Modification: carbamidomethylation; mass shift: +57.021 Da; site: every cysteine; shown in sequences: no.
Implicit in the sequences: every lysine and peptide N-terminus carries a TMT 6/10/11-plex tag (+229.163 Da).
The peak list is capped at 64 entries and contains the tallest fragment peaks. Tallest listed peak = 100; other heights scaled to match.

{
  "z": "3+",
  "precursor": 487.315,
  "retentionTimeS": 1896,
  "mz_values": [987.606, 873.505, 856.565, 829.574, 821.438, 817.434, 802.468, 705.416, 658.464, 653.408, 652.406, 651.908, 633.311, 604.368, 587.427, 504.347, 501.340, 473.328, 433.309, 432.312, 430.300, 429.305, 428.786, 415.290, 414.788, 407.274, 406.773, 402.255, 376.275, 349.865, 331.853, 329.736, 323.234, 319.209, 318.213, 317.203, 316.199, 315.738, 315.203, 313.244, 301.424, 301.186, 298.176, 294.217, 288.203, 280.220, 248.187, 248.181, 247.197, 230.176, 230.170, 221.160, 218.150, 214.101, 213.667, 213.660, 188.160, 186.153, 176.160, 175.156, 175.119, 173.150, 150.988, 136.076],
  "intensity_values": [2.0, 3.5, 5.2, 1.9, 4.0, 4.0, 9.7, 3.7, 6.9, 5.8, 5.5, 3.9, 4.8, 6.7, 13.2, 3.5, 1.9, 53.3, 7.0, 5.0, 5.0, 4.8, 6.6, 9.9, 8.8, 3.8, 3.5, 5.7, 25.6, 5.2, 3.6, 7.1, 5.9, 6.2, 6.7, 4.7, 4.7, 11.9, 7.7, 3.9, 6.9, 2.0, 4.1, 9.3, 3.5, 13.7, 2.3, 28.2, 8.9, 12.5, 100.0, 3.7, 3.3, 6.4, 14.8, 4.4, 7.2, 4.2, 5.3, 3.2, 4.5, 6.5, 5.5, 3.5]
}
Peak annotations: y1 +K (376.275) | y2 +P (473.328) | y3 +M (604.368) | y4 +T (705.416) | y5 +P (802.468) | y6 +A (873.505) | b1 +K (587.427) | b1++ (294.217) | b2 +A (658.464) | b2++ (329.736) | b4 +PT (856.565) | b4++ (428.786) | b5 +M (987.606) | tag ion (230.170)
Peptide: KAPTMPK
Confidence: 99%
Modifications: only the fixed ones; Share of listed intensity explained: 45%; Backbone bonds with an ion: 6 of 6; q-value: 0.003; Organism: Mus musculus; Neutral mass: 1458.923 Da; Residues the ladder does not order: none

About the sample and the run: Sample species: Mus musculus. Sample details: run type: fraction series; material: hippocampus; time: 12 months of age; extract: RIPA-insoluble fraction (8 M urea, 2% SDS); tmt mix: wild type and N40K transgenic; fraction: 29. Proteolytic enzyme: trypsin. Acquisition details: instrument Q Exactive HF, fragmentation HCD.